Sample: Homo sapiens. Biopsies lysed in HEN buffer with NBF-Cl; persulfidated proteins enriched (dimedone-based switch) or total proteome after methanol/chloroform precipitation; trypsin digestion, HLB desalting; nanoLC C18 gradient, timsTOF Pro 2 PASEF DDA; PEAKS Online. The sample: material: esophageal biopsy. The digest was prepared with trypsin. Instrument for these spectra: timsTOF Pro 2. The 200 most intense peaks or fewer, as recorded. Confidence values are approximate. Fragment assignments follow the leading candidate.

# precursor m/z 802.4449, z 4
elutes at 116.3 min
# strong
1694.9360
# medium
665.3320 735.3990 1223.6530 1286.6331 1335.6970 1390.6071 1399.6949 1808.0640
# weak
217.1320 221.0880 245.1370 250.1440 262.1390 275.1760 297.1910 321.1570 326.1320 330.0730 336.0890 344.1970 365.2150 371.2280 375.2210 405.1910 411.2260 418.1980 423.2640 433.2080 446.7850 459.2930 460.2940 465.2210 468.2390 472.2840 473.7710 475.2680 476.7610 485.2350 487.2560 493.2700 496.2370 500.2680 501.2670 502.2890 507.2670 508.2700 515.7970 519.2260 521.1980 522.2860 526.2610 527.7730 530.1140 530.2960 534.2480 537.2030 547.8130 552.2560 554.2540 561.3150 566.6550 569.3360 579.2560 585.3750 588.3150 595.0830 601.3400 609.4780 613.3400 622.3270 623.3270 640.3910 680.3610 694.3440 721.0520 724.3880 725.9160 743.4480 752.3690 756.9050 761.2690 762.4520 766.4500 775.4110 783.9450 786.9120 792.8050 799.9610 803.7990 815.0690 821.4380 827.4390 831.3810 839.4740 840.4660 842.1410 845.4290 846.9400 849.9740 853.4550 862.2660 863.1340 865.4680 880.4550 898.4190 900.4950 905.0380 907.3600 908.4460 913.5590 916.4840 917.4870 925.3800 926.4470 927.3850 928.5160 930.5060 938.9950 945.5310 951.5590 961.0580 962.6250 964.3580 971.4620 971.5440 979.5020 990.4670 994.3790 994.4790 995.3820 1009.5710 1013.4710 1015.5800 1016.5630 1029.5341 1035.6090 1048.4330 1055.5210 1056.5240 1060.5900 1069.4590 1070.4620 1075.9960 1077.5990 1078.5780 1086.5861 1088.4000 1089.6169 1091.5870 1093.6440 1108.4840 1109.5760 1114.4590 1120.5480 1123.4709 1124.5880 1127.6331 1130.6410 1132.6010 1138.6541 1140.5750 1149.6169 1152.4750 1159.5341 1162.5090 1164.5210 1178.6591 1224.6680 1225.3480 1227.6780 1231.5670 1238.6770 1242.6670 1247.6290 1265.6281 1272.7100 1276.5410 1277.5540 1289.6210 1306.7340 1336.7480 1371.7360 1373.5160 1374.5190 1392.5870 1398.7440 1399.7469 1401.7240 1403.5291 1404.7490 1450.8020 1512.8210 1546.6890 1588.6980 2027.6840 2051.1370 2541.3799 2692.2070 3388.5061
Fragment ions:
* 459.29 = y4
* 845.43 = y7 +EQE
* 1223.65 = y11
* 1450.80 = y13 +VK
* 725.92 = y13++
* 1694.94 = y15 +PF
* 1808.06 = y16 +I
* 961.06 = y17++ +L
* 1089.62 = y19++ +QE
* 371.23 = b3 +LKE
* 665.33 = b5 +FM[Oxidation]
* 1029.53 = b9
* 1286.63 = b11 +QE
* 1512.82 = b13 +LI
* 756.91 = b13++
* 928.52 = b16++ +PFV
* 827.44 = y7-H2O
* 1109.58 = y10-NH3
* 839.47 = y15-NH3++
* 1016.56 = y18-H2O++
* 501.27 = b4-NH3
* 1140.58 = b10-NH3
* 297.19 = int. KPA
* 344.20 = int. PFV
* 365.22 = int. PPGL
* 411.23 = int. APIE
* 694.34 = int. PIEQEP
* 460.29 = y4 13C
Assignment: LKEFM[Oxidation]PPGLQELIPFVKPAPIEQEPSKK - fairly high
Modified residues: oxidation on M5; Elemental formula: C150H240N34O41S; Theoretical neutral mass: 3205.7461 Da; Precursor error: +1.4 ppm; Explained intensity: 38%; Bond coverage: 11 of 27; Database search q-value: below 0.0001; Protein: Serine--tRNA ligase, cytoplasmic (SARS1, P49591); Protein positions: 456-483; Taxon: Homo sapiens; Neutral mass: 3205.750 Da; Stretches of unproven order: L1-E3, F4-M5, P6-L9, Q10-E11, P14-F15, P18-I21, E22-E24, P25-K28